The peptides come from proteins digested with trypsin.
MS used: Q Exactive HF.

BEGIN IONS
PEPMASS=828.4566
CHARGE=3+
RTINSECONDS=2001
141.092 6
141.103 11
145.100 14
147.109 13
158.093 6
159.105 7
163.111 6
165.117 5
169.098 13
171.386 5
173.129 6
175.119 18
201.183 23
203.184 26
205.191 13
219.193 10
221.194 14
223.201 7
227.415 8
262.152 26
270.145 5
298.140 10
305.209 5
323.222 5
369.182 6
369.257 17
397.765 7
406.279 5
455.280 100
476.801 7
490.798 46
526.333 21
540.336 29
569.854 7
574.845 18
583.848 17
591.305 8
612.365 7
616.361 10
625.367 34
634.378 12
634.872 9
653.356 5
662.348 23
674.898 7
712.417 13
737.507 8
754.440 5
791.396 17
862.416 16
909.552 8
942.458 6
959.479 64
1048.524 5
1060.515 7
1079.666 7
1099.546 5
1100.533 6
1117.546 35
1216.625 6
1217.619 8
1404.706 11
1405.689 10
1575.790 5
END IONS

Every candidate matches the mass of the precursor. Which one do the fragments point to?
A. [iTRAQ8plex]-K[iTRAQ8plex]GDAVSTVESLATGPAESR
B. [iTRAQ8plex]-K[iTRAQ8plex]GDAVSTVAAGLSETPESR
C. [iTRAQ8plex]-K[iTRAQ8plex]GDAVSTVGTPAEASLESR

[iTRAQ8plex]-K[iTRAQ8plex]GDAVSTVGTPAEASLESR (C). b and y ions with a match: 15 for A, 15 for B and 22 for C.

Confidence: 0.99
Peak assignments: 141.10 (internal PA-CO), 158.09 (y(1)-NH3), 169.10 (internal PA), 175.12 (y(1)), 262.15 (y(2)), 270.15 (internal TPA), 298.14 (internal PAE), 305.21 (intact tag), 369.26 (b(1)++), 397.77 (b(2)++), 455.28 (b(3)++), 490.80 (b(4)++), 540.34 (b(5)++), 574.85 (b(6)-H2O++), 583.85 (b(6)++), 591.31 (y(5)), 625.37 (b(7)-H2O++), 634.38 (b(7)++), 662.35 (y(6)), 674.90 (b(8)-H2O++), 712.42 (b(9)++), 737.51 (b(1)), 754.44 (b(10)-NH3++), 791.40 (y(7)), 862.42 (y(8)), 909.55 (b(3)), 942.46 (y(9)-NH3), 959.48 (y(9)), 1060.52 (y(10)), 1079.67 (b(5)), 1099.55 (y(11)-H2O), 1100.53 (y(11)-NH3), 1117.55 (y(11)), 1216.63 (y(12)), 1217.62 (y(12) M+1), 1404.71 (y(14))